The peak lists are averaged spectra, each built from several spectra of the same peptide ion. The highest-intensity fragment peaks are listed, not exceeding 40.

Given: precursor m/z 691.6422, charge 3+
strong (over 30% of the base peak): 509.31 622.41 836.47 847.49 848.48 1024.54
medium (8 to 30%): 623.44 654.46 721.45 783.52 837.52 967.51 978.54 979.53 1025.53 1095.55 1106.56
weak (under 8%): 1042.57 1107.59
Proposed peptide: RM[Oxidation]TAIEEMAGMDVLC[Carbamidomethyl]SDK [probable] or RMTAIEEM[Oxidation]AGMDVLC[Carbamidomethyl]SDK [unlikely]
Chemical formula: C82H141N23O31S4
Calculated monoisotopic mass: 2071.9047 Da
Matched intensity: 92%
Backbone bonds with an ion: 8 of 17
Order not shown by the fragments: R1-E7, C15-K18
Ion assignments, assuming the first: 509.31 y4, 622.41 y5, 721.45 y6, 836.47 y7, 967.51 y8, 1024.54 y9, 1095.55 y10, 847.49 b7, 978.54 b8, 1106.56 b10, 623.44 y5 iso1, 837.52 y7 iso1, 848.48 b7 iso1, 979.53 b8 iso1, 1025.53 y9 iso1, 1107.59 b10 iso1

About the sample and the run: This one is from Zea mays. The experiment used HCD for fragmentation. Fragment masses are of low resolution, good to about 0.5 m/z.